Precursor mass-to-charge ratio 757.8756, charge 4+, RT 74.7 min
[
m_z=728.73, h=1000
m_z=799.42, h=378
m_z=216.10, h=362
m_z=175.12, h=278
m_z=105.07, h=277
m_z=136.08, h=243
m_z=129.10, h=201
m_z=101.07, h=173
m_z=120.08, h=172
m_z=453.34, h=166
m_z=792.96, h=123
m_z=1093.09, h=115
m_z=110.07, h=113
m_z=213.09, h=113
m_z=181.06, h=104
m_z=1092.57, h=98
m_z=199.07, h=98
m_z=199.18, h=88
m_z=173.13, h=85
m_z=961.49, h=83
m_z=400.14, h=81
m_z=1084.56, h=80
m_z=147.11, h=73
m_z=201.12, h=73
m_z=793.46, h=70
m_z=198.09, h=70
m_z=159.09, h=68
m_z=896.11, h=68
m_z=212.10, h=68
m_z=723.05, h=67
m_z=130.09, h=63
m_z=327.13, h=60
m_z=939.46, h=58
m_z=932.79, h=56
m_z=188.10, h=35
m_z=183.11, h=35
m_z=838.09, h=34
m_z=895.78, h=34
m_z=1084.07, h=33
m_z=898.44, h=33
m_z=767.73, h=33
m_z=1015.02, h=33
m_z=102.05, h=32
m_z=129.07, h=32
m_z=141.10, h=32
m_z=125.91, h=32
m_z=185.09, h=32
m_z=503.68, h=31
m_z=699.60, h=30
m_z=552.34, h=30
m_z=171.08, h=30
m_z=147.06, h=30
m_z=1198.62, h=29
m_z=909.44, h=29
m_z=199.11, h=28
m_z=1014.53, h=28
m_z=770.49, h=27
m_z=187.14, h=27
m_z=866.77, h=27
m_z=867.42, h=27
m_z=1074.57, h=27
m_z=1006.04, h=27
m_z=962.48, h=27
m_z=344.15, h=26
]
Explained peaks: {"175.12": "y1 +R", "770.49": "y7", "552.34": "y10^2 +GYL", "792.96": "y14^2", "1092.57": "y19^2", "728.73": "y19^3", "1198.62": "y21^2 +PD", "799.42": "y21^3", "866.77": "y23^3 +SD", "895.78": "y24^3 +S", "216.10": "b2 +SQ", "344.15": "b3 +Q", "1084.07": "y19-NH3^2", "198.09": "b2-H2O", "199.07": "b2-NH3", "327.13": "b3-NH3", "188.10": "a2", "185.09": "internal DP-CO", "212.10": "internal PN", "213.09": "internal DP", "101.07": "imm(Q)", "102.05": "imm(E)", "136.08": "imm(Y)", "896.11": "y24^3 13C"}
Possible sequences:
1) SQQSSDPDPNC(pam)VDRPVEGYLAVAVVRR (35%)
Precursor neutral mass: 3027.473 Da

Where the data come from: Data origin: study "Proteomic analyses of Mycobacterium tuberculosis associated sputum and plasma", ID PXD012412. The study covers Mycobacterium tuberculosis and Homo sapiens. Experimental condition: extract: FASP tryptic digest. The proteins had been digested by trypsin. MS2 spectra: HCD, acquired on Q Exactive.